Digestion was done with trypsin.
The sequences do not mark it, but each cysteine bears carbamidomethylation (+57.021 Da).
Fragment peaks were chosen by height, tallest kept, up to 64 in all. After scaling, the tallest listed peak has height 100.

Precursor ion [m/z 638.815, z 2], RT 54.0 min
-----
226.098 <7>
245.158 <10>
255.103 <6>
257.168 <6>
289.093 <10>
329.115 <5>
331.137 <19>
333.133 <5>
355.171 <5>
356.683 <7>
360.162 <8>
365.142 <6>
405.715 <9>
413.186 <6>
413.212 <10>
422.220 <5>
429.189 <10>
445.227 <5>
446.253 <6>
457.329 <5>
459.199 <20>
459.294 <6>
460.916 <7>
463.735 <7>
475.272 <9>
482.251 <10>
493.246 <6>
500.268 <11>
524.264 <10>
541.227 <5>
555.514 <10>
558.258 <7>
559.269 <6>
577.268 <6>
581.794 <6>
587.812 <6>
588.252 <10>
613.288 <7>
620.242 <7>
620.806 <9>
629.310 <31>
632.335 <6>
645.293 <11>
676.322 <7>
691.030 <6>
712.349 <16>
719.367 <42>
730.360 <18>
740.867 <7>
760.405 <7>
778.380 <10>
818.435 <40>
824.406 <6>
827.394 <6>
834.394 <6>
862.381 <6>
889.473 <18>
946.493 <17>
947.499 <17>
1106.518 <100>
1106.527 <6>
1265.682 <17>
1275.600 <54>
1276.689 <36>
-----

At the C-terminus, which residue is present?
Lysine [K].

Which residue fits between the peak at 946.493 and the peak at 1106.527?
The gap amounts to 160.034; the matching residue is cysteine (C) with carbamidomethylation at residue mass 160.031.

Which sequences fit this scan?
GLCGAVSWLDAK
Reliability: secure, 99%

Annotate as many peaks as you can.
719.367 [y6], 818.435 [y7], 459.199 [b5], 889.473 [y8], 946.493 [y9], 947.499 [y9 iso1], 645.293 [b7], 289.093 [internal-CGA], 1106.527 [y10], 632.335 [y5], 446.253 [y4]

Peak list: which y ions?
y4, y5, y6, y7, y8, y9 and y10.

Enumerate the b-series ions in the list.
b5 and b7.

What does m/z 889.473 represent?
The ion y8 gives the peak at m/z 889.473; it corresponds to the last 8 residues (AVSWLDAK), charge 1+.